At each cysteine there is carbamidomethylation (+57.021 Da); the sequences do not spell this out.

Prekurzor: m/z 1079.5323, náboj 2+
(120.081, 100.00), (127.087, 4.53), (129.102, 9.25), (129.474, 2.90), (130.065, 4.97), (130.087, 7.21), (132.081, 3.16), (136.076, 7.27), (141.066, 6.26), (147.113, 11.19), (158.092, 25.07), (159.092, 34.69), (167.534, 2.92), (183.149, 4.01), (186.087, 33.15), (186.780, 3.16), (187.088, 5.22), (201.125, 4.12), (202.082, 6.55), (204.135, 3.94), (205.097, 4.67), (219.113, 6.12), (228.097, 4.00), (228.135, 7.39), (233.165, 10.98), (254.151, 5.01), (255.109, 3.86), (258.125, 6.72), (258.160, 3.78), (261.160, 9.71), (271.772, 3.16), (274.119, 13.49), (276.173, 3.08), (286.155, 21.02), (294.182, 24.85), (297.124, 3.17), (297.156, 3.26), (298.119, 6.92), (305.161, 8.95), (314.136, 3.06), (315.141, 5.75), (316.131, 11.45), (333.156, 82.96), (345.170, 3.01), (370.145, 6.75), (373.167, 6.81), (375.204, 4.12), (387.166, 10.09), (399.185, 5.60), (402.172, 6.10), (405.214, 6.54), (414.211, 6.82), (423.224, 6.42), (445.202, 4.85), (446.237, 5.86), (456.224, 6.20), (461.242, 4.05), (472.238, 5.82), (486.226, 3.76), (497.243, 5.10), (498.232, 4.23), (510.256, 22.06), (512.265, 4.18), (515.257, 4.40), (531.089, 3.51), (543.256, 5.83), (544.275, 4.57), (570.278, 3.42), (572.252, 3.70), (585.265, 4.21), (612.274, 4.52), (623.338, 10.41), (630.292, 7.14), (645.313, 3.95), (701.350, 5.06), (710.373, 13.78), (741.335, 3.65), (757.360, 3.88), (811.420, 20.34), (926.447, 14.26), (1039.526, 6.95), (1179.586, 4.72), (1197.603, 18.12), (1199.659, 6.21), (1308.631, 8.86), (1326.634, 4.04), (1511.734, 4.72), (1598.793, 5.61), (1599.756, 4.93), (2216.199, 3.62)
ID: NAFLNSWQGTLDTSLSEFK
Estimated probability: 90%
PTMs: none; Chemical formula: C97H144N24O32; Species: Proteus mirabilis; Order not shown by the fragments: N1-A2, N5-S6, W7-Q8, G9-T10
Interpreted peaks: 120.081 (imm(F)), 333.156 (b3), 159.092 (imm(W)), 186.087 (b2), 158.092 (a2), 294.182 (y2), 510.256 (y4), 811.420 (y7), 1197.603 (y11), 926.447 (y8), 710.373 (y6), 274.119 (internal SW), 316.131 (b3-NH3), 147.113 (y1), 233.165 (internal FL-CO), 623.338 (y5), 261.160 (internal FL), 129.102 (y1-H2O), 305.161 (a3), 1308.631 (y12-NH3), 228.135 (internal LN), 130.087 (y1-NH3), 630.292 (b6-NH3), 1039.526 (y9), 202.082 (internal NS), 405.214 (y3-H2O), 423.224 (y3), 219.113 (internal AF), 446.237 (b4), 543.256 (b5-NH3), 315.141 (b3-H2O), 1179.586 (y11-H2O), 1511.734 (y13), 201.125 (internal SL), 375.204 (internal FLN), 276.173 (y2-H2O)

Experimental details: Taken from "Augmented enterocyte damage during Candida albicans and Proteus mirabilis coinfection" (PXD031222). Species listed for the study: Candida albicans and Proteus mirabilis HI4320. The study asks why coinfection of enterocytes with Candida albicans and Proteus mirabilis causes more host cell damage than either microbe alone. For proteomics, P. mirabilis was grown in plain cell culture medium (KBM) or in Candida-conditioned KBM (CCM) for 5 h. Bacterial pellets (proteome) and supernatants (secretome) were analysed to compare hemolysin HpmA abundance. The sample: strain: HI4320; medium: KBM cell culture medium; treatment: none (unconditioned medium); time: 5 h. The protease here was trypsin. Which instrument? Q Exactive HF.